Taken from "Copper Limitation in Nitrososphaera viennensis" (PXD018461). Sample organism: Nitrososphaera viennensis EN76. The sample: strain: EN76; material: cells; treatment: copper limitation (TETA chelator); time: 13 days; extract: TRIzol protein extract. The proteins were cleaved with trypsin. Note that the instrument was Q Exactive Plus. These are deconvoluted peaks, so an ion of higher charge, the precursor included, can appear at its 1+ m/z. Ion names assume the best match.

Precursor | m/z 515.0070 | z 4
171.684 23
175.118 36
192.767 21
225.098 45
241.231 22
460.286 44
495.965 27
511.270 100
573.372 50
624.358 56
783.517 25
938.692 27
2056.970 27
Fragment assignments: 175.118 -> y(1), 511.270 -> b(4), 624.358 -> b(5)
Putative peptide: IHLM[+15.9949]LVGGNYM[+15.9949]GNHELAR
Estimated probability: 60%